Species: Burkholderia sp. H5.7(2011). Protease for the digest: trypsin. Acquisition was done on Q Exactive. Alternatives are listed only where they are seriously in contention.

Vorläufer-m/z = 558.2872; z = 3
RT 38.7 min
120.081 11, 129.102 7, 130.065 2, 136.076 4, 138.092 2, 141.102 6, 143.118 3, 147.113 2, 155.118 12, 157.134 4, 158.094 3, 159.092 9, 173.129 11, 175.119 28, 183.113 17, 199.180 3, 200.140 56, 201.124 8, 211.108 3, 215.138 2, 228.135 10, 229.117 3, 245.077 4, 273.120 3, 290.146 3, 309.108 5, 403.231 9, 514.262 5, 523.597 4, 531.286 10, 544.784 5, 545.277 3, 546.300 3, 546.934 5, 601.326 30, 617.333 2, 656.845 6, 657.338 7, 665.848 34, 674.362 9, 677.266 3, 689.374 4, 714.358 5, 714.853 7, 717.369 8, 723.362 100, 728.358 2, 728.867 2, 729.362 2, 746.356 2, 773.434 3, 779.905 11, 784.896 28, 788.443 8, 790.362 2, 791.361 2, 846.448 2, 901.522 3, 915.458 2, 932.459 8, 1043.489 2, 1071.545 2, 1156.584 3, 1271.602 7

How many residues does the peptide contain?
Its length is 13 residues.

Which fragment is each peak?
y1-NH3 (158.094); Imm-W (159.092); y1 (175.119); a2 (200.140); internal LD-CO (201.124); b2-NH3 (211.108); b2 (228.135); internal LD (229.117); internal DE (245.077); y2-NH3 (273.120); y2 (290.146); y3 (403.231); y4-NH3 (514.262); y4 (531.286); y8 2+ (544.784); y9 2+ (601.326); y10-H2O 2+ (656.845); y10-NH3 2+ (657.338); y10 2+ (665.848); y11-H2O 2+ (714.358); y11-NH3 2+ (714.853); y5 (717.369); y11 2+ (723.362); y12 2+ (779.905); y7 (932.459)

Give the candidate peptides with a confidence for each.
{"NLDELRSQWQLDR": "99%"}